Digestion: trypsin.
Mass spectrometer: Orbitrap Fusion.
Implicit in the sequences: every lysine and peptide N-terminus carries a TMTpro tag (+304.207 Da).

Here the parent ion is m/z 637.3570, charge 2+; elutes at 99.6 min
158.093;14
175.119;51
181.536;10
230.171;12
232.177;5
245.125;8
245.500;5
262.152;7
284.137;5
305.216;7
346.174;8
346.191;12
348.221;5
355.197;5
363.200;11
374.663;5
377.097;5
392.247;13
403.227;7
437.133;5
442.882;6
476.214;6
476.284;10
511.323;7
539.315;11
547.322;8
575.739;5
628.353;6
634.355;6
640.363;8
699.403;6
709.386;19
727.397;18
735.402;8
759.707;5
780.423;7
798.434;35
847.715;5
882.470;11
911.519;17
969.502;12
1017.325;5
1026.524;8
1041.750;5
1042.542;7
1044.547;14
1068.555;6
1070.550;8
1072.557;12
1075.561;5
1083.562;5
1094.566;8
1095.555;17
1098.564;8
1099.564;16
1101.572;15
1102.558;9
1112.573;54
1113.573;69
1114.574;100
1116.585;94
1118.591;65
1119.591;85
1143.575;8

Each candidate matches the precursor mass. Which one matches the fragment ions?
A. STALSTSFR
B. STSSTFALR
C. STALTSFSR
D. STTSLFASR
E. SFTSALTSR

E.

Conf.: near certain
Peak annotations: y1-NH3+ at 158.093 | y1+ at 175.119 | y2-NH3+ at 245.125 | y2+ at 262.152 | cleaved tag at 305.216 | y3-NH3+ at 346.174 | y3+ at 363.200 | b1+ at 392.247 | y4+ at 476.284 | a2+ at 511.323 | b2+ at 539.315 | y5+ at 547.322 | precursor-H2O++ at 628.353 | y6+ at 634.355 | b3+ at 640.363 | a4+ at 699.403 | b4-H2O+ at 709.386 | b4+ at 727.397 | y7+ at 735.402 | b5-H2O+ at 780.423 | b5+ at 798.434 | y8+ at 882.470 | b6+ at 911.519